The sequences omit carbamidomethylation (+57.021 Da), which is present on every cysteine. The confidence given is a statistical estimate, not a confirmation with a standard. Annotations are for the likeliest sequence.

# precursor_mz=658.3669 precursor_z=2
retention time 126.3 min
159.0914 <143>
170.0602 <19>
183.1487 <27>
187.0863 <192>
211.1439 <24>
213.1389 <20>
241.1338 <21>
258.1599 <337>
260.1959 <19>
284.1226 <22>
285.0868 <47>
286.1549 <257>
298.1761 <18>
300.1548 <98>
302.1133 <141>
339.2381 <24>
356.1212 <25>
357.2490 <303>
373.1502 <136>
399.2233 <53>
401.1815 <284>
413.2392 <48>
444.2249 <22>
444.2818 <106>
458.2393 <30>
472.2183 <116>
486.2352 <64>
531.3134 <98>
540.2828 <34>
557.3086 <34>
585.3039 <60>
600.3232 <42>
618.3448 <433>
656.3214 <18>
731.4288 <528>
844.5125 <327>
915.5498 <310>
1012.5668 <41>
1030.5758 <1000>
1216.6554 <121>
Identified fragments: [(159.0914, "W immonium"), (183.1487, "internal PL-CO"), (211.1439, "internal PL"), (258.1599, "a2"), (260.1959, "y2"), (286.1549, "b2"), (298.1761, "internal SPL"), (300.1548, "internal DAL"), (302.1133, "internal WD"), (339.2381, "y3-H2O"), (357.2490, "y3"), (373.1502, "internal WDA"), (401.1815, "b3"), (413.2392, "internal DALI"), (444.2249, "a4"), (444.2818, "y4"), (472.2183, "b4"), (486.2352, "internal WDAL"), (531.3134, "y5"), (557.3086, "a5"), (585.3039, "b5"), (618.3448, "y6"), (731.4288, "y7"), (844.5125, "y8"), (915.5498, "y9"), (1012.5668, "y10-H2O"), (1030.5758, "y10"), (1216.6554, "y11")]
Candidates, best first:
#1 VWDALISSSPLK (confident, 99%)
Formula: C61H98N14O18
Calculated mass: 1314.7184 Da
Precursor error: +0.7 ppm
Backbone bonds with an ion: 10 of 11
Protein match: 3-isopropylmalate dehydrogenase (leuB, O66607)
Residues: 111-122
Species: Aquifex aeolicus
Precursor neutral mass: 1314.719 Da

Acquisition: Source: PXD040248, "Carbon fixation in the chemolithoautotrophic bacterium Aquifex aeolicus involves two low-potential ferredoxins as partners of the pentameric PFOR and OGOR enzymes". Sample origin: Aquifex aeolicus. Sample details: strain: VF5; material: cells; medium: SME mineral medium with thiosulfate under H2/CO2; time: late exponential phase; extract: total protein extract (5% SDS), S-Trap digestion. The protein sample was treated with trypsin for digestion. Mass spectrometer: Q Exactive. Fragmentation method: HCD.